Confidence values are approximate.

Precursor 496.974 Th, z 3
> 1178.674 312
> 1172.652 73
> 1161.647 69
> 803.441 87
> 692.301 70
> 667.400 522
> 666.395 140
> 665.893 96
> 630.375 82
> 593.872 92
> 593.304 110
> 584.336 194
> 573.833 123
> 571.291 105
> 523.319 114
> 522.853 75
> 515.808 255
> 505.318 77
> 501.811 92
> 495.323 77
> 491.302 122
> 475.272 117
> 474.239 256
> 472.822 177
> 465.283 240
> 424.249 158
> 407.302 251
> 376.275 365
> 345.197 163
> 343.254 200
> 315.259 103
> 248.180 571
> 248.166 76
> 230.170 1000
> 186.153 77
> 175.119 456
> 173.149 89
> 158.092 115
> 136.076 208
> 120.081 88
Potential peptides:
  [TMT6plex]-LLK[TMT6plex]MQNQR 95%
Chemical formula: C59[13C]8H119N17[15N]2O16S; Calculated mass: 1487.9012 Da; Matched intensity: 37%; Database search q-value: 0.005; Measured neutral mass: 1487.900 Da
Interpreted peaks:
ion	m/z
cleaved tag	230.170
y1	175.119
b3^2+	407.302
b1	343.254
b4^2+	472.822
y6^3+	345.197
y7^2+	573.833
p-17^3+	491.302
y1-17	158.092
a1	315.259
b6^2+	593.872

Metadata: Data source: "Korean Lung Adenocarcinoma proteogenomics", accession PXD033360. The analysed material came from Homo sapiens. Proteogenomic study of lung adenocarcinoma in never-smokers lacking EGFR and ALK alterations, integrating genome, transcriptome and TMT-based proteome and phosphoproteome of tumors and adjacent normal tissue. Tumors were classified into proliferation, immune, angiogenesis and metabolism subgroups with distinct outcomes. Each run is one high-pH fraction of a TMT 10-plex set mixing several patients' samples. The sample: material: lung tissue; clinical group: never-smoker lung adenocarcinoma without EGFR or ALK alteration; extract: tryptic peptides, high-pH reversed-phase fraction, global proteome; fraction: 8. Digestion protease: trypsin. Measured on Q Exactive (HCD).